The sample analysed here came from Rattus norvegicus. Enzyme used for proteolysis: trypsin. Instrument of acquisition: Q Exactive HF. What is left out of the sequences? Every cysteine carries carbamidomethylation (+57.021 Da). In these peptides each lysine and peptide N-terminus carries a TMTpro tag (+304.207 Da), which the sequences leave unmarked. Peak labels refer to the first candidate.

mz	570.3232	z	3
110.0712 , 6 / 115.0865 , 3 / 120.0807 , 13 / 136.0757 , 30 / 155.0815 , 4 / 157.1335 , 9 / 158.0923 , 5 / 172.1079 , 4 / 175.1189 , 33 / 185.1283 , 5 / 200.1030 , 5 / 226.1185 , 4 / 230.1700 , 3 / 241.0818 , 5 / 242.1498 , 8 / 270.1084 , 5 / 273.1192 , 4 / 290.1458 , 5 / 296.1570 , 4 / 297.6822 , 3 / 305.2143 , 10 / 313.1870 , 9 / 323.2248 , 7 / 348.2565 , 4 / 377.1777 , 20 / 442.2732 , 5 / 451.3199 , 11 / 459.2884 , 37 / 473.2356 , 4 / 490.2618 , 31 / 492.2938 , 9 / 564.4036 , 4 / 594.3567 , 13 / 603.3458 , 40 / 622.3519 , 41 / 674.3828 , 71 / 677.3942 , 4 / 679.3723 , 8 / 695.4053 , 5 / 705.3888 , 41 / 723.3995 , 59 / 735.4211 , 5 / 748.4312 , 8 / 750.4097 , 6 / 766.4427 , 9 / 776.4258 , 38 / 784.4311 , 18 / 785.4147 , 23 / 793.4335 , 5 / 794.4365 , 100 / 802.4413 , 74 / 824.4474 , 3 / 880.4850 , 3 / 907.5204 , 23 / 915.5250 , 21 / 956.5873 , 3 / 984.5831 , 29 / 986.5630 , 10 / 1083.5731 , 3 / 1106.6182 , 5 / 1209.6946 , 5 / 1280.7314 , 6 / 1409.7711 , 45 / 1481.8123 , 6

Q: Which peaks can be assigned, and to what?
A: 175.1189 (y1); 290.1458 (y2); 377.1777 (y3); 490.2618 (y4); 603.3458 (y5); 674.3828 (y6); 802.4413 (y7); 915.5250 (y8); 986.5630 (y9); 459.2884 (b2); 622.3519 (b3); 723.3995 (b4); 794.4365 (b5); 907.5204 (b6); 1106.6182 (b8); 158.0923 (y1-NH3); 273.1192 (y2-NH3); 473.2356 (y4-NH3); 784.4311 (y7-H2O); 785.4147 (y7-NH3); 705.3888 (b4-H2O); 776.4258 (b5-H2O); 594.3567 (a3); 695.4053 (a4); 766.4427 (a5); 157.1335 (internal-AI-CO); 172.1079 (internal-QA-CO); 185.1283 (internal-AI); 200.1030 (internal-QA); 242.1498 (internal-IQ); 313.1870 (internal-AIQ); 136.0757 (imm. Y); 305.2143 (whole tag)

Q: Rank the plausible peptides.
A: PGYTAIQALLSDR
Confidence: 0.99

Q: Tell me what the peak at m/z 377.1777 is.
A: The ion observed at m/z 377.1777 is y3. It represents the last 3 residues (SDR), charge 1+.